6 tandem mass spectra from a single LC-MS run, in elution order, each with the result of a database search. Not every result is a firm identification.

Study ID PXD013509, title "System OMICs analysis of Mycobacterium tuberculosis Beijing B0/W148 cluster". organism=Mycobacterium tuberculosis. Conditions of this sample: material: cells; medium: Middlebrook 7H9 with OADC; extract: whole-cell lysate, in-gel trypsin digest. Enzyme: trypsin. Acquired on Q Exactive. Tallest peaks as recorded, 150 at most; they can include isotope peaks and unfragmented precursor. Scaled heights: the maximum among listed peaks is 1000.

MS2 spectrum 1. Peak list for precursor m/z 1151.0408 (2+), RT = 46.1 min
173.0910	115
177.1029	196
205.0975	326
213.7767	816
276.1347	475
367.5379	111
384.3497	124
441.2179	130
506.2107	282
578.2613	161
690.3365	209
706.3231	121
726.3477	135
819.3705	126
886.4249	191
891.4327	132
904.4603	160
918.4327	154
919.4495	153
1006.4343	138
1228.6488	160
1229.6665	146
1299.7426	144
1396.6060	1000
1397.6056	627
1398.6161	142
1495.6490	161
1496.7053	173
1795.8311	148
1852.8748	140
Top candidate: GFAATGGGSVVPDEHVEALDEDK selected as M+1, fairly high, 90%
Modifications: none; Formula: C98H150N26O38
Peak annotations: 1396.6060 (y_12) | 1397.6056 (y_12 iso1) | 276.1347 (b_3) | 205.0975 (b_2) | 506.2107 (y_4) | 690.3365 (y_6) | 177.1029 (a_2) | 886.4249 (b_11-H2O) | 578.2613 (PDEHV internal) | 904.4603 (b_11) | 918.4327 (y_8) | 1795.8311 (y_17) | 1398.6161 (y_12 iso2) | 1852.8748 (y_18) | 819.3705 (y_7) | 706.3231 (b_9) | 173.0910 (AT internal)

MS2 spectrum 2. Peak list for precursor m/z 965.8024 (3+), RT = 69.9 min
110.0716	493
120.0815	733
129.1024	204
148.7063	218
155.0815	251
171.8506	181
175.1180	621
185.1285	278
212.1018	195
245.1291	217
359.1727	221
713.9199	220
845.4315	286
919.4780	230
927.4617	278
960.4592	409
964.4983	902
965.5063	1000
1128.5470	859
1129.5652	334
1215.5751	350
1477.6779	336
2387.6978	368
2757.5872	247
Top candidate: FPNPNDPLHLASIDFSPADFVTEGHR selected as M+2, fairly high, 90%
Modifications: none; Formula: C131H189N35O40
Peak annotations: 1128.5470 (y_10) | 120.0815 (Imm-F) | 175.1180 (y_1) | 110.0716 (Imm-H) | 960.4592 (y_8) | 1215.5751 (y_11) | 1477.6779 (y_13) | 845.4315 (y_7) | 185.1285 (LA internal) | 359.1727 (b_3) | 245.1291 (b_2) | 212.1018 (PN internal)

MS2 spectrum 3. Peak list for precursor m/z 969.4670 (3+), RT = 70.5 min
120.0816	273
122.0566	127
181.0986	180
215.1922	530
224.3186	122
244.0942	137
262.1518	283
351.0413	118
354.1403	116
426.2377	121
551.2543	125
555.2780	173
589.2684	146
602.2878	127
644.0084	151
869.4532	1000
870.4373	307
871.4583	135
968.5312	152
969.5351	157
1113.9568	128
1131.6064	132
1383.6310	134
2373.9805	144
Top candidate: YESLGGAADSDLGFPTINEVPGLAGPDSR selected as M+1, low, 60%
Peak annotations: 869.4532 (y_9) | 262.1518 (y_2) | 120.0816 (Imm-F) | 555.2780 (PTINE internal) | 589.2684 (b_6-H2O) | 244.0942 (NE internal) | 1383.6310 (b_14) | 602.2878 (y_6) | 426.2377 (PTIN internal)

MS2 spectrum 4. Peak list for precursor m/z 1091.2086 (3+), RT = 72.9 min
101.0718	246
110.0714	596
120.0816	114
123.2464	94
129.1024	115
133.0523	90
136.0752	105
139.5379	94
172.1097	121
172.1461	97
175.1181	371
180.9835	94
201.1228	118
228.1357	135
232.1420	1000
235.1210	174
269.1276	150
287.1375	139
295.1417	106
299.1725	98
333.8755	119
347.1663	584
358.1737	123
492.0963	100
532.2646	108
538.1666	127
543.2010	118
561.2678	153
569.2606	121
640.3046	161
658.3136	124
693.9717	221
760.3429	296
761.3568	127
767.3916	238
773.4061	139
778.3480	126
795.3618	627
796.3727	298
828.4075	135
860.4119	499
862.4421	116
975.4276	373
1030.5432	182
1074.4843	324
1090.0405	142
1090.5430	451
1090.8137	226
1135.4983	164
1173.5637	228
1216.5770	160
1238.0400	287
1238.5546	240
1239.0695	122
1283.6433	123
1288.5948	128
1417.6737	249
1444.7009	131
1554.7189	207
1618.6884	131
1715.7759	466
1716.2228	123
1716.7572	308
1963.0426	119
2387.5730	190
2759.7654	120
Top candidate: AGVGFGDGTTHLGLPADFLLDADGTVAAVHYGR selected as M+1, fairly high, 90%
Modifications: none; Formula: C146H220N40O46
Peak annotations: 232.1420 (y_2) | 110.0714 (Imm-H) | 175.1181 (y_1) | 101.0718 (a_2) | 1030.5432 (y_10) | 773.4061 (y_7) | 228.1357 (b_3) | 1444.7009 (y_14) | 1283.6433 (b_14) | 120.0816 (Imm-F) | 532.2646 (y_4) | 136.0752 (Imm-Y)

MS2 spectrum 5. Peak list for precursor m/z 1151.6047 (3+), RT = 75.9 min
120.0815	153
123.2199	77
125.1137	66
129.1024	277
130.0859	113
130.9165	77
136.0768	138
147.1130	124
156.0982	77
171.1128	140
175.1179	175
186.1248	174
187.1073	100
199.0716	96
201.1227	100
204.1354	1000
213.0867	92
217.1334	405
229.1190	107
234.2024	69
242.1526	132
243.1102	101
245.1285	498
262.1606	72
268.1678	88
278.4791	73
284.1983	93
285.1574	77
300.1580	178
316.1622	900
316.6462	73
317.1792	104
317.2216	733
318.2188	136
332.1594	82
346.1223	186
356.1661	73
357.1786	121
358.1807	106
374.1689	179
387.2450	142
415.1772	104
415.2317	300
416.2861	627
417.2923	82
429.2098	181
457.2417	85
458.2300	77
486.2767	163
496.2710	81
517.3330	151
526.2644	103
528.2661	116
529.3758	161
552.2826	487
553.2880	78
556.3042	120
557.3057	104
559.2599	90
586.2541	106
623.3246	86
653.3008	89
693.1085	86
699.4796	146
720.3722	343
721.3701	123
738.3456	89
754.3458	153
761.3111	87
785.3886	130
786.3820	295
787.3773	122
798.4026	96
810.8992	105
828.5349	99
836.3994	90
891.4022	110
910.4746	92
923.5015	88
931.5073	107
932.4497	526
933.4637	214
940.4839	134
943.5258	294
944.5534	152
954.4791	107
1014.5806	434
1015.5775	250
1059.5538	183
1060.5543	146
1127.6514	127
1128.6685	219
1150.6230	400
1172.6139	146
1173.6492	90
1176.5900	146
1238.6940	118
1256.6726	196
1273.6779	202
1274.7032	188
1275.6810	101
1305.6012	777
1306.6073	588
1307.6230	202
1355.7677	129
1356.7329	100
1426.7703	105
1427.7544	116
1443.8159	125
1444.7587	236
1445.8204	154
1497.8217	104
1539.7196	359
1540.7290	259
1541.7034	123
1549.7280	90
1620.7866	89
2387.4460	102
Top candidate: YAPPPPYPAPDPFEPFAVAAVELADEGLIVLGK selected as M+2, high, 99%
Modifications: none; Formula: C166H244N34O46
Peak annotations: 204.1354 (y_2) | 317.2216 (y_3) | 416.2861 (y_4) | 552.2826 (PPPPY internal) | 1014.5806 (y_10) | 1539.7196 (b_14) | 415.2317 (PFAV internal) | 786.3820 (b_7) | 129.1024 (y_1-H2O) | 1540.7290 (b_14 iso1) | 1015.5775 (y_10 iso1) | 429.2098 (b_4) | 374.1689 (PFE internal) | 300.1580 (AVE internal) | 186.1248 (y_2-H2O) | 529.3758 (y_5) | 120.0815 (Imm-F) | 699.4796 (y_7) | 136.0768 (Imm-Y) | 242.1526 (AVA internal) | 1355.7677 (y_13) | 1127.6514 (y_11) | 147.1130 (y_1) | 1238.6940 (y_12-H2O) | 130.0859 (y_1-NH3) | 954.4791 (b_9) | 586.2541 (PDPFE internal) | 557.3057 (PFAVAA internal) | 526.2644 (b_5) | 1275.6810 (y_25-H2O++) | 187.1073 (y_2-NH3) | 828.5349 (y_8) | 284.1983 (GLI internal) | 623.3246 (b_6) | 332.1594 (b_3) | 417.2923 (y_4 iso1) | 553.2880 (PPPPY internal iso1)

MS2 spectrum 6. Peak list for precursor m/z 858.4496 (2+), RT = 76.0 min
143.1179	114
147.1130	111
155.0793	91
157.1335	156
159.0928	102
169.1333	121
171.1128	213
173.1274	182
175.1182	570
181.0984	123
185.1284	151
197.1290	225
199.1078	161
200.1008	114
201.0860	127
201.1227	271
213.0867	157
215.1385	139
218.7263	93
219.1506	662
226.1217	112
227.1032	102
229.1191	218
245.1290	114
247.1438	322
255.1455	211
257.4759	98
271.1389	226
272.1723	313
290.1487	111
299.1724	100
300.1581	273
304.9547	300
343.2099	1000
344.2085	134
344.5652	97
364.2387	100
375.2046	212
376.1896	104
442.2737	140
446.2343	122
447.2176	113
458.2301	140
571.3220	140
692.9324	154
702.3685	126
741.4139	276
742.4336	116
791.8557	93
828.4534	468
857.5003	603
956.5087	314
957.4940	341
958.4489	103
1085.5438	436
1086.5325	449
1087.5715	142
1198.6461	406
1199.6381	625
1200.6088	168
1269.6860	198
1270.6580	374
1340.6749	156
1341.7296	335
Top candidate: FVQAALEQ(deam)SGLLDAPR, fairly high, 85%; else FVQ(deam)AALEQSGLLDAPR, very low, 10%
The peaks do not settle the modification site.
Modifications: deamidation on Q8; Formula: C76H122N20O25
Peak annotations for the leading candidate: 343.2099 (y_3) | 219.1506 (a_2) | 1199.6381 (y_11) | 175.1182 (y_1) | 828.4534 (y_8) | 1086.5325 (y_10) | 1270.6580 (y_12) | 957.4940 (y_9) | 247.1438 (b_2) | 272.1723 (y_2) | 741.4139 (y_7) | 201.1227 (LD-CO internal) | 271.1389 (QAA internal) | 229.1191 (LD internal) | 171.1128 (GL internal) | 375.2046 (b_3) | 255.1455 (y_2-NH3) | 157.1335 (AL-CO internal) | 185.1284 (AL internal) | 458.2301 (y_4) | 571.3220 (y_5) | 446.2343 (b_4) | 143.1179 (GL-CO internal) | 200.1008 (QA internal) | 958.4489 (b_9-NH3) | 299.1724 (VQA internal)